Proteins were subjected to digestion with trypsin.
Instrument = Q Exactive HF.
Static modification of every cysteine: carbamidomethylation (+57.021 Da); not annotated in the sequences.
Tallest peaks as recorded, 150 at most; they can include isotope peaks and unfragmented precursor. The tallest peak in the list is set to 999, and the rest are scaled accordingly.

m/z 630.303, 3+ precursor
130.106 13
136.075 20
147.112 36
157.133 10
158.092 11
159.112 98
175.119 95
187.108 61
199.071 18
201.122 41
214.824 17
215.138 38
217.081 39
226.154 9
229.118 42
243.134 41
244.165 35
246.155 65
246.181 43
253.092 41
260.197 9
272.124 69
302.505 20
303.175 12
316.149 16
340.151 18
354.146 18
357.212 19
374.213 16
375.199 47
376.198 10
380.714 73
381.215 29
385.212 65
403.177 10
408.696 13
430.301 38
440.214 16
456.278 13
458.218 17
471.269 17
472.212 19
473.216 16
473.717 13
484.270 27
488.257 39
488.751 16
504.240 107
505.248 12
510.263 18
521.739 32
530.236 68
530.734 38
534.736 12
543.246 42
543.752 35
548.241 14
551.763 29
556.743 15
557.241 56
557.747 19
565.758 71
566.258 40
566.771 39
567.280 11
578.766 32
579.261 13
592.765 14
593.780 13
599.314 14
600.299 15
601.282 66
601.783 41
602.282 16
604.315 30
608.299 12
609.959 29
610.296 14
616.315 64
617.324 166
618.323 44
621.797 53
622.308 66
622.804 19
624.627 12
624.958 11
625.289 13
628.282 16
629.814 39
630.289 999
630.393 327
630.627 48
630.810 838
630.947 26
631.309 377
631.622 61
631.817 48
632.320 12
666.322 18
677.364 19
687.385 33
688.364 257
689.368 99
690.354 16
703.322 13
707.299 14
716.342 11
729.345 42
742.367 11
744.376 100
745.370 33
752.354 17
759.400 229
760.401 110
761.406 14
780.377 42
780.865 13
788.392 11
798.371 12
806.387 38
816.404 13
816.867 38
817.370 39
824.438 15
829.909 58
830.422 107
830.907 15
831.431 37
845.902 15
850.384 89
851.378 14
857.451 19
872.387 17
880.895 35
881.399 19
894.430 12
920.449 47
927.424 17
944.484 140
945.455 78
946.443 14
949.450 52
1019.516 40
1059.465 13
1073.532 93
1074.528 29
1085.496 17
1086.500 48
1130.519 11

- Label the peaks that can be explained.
  y1 175.119; y2 246.155; y3 375.199; y4 504.240; y5 617.324; y6 688.364; y7 759.400; y8 830.422; y9 944.484; y10 1073.532; y16++ 880.895; b4 471.269; b5 600.299; b6 729.345; b7++ 408.696; b9 1059.465; b9++ 530.236; b10 1130.519; b10++ 565.758; b11++ 601.282; y1-NH3 158.092; y5-H2O 599.314; y7-NH3 742.367; y16-NH3++ 872.387; b7-H2O 798.371; b8-H2O 927.424; b10-H2O++ 556.743; b10-NH3++ 557.241; b11-NH3++ 592.765; b12-NH3++ 628.282; precursor-NH3+++ 624.627; int(ES-H2O) 199.071; int(LE-CO) 215.138; int(ES) 217.081; int(LE) 243.134; int(RADE) 472.212; y4 M+1 505.248; b9++ M+1 530.734; b10-NH3++ M+1 557.747; b10++ M+1 566.258; b11++ M+1 601.783; b11++ M+2 602.282; y5 M+1 618.323; precursor-NH3+++ M+1 624.958; precursor-NH3+++ M+2 625.289; y6 M+1 689.368; y7 M+1 760.401; y7 M+2 761.406; y8 M+1 831.431; y16++ M+1 881.399; y10 M+1 1074.528

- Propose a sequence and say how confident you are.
  1. KRADEESENAAALEEAR (confidence 0.99)
Another precursor seems to contribute: SVESLQQNAQR (2+), giving b2 187.108; y2 303.175; b3 316.149; y3 374.213; y4 488.257; y5 616.315; y6 744.376; y7 857.451